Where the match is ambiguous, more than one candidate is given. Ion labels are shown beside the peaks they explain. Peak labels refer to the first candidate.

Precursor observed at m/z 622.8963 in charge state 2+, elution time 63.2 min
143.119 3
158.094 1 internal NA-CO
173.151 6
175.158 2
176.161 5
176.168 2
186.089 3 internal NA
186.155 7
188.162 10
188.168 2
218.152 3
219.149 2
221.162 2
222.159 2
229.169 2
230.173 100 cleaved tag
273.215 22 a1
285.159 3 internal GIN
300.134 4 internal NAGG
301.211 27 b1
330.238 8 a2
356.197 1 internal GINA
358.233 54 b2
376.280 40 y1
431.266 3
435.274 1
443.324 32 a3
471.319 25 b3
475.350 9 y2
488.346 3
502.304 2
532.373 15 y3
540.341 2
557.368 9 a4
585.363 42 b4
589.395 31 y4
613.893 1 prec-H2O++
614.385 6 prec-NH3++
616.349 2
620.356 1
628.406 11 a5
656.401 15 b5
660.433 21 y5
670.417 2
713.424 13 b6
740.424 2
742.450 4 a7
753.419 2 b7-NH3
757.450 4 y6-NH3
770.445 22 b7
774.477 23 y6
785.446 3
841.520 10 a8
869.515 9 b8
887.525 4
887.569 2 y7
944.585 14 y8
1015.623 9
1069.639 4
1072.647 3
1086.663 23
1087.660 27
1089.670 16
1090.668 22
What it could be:
#1 (+229.16)-AGINAGGVK(+229.16), probability 0.99
Modifications: a TMT 6/10/11-plex tag on the N-terminus and a TMT 6/10/11-plex tag on K9
Calculated monoisotopic mass: 1243.7654 Da
Cleavages seen: 8 of 8
Source protein: 4-hydroxy-tetrahydrodipicolinate synthase (dapA, B8FQY8)
Location: 260-268
Taxon: Desulfitobacterium hafniense
Measured neutral mass: 1243.778 Da

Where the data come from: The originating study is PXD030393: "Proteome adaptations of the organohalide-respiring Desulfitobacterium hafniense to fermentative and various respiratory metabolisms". Derived from Desulfitobacterium hafniense DCB-2. Recorded for this sample: strain: DCB-2; material: cells; extract: OFF-Gel peptide fraction; fraction: 12. Digestion of the proteins employed trypsin. The instrument in this experiment was Orbitrap Fusion Lumos; ions were fragmented by HCD.